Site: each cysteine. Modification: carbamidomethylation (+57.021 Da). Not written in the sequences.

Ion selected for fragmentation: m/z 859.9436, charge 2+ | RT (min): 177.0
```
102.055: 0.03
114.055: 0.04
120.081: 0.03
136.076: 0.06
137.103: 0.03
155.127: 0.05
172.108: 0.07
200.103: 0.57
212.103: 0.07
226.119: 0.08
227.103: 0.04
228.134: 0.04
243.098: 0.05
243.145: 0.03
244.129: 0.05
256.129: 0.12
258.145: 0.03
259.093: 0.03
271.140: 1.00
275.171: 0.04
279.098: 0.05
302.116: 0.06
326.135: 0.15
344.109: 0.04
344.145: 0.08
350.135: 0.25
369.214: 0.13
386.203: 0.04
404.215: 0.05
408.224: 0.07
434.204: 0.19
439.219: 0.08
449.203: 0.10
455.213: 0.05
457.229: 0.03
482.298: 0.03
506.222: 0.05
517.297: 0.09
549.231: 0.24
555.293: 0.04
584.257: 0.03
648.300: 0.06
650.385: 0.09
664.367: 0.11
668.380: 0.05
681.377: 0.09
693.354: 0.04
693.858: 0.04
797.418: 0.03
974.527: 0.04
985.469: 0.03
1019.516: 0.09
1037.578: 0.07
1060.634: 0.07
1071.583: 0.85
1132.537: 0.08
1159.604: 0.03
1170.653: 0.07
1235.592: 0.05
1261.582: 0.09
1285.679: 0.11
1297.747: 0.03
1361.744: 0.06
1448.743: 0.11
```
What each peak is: immonium E at 102.06, immonium F at 120.08, immonium Y at 136.08, a2 at 172.11, b2 at 200.10, internal PN at 212.10, a3 at 243.15, y2-NH3 at 258.15, b3 at 271.14, y2 at 275.17, internal YD at 279.10, internal AYD at 350.14, y3-H2O at 386.20, y3 at 404.22, internal VPNP at 408.22, b4 at 434.20, internal VAYD at 449.20, y4 at 517.30, b5 at 549.23, internal PNPVF at 555.29, b6 at 648.30, y5 at 664.37, internal PNPVFL at 668.38, y8 at 974.53, y9 at 1071.58, y10 at 1170.65, y11 at 1285.68, y12 at 1448.74
Interpretation: [Carbamyl]-GVAYDVPNPVFLEQK (confidence 99%)
Modified residues: carbamylation on the N-terminus | Calculated mass: 1717.8675 Da | Cleavages seen: 10 of 14 | Protein: Lanosterol 14-alpha demethylase (CYP51A1, Q16850)

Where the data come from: Material from Homo sapiens was analysed. Recorded for this sample: material: cells; strain: 143B.TK- and its rho0 derivative (mixed); method: SILAC labelling, Q Exactive; silac mix: rho0 cells versus parental 143B.TK- cells. The enzyme used for digestion was trypsin. Method used for fragmentation: HCD.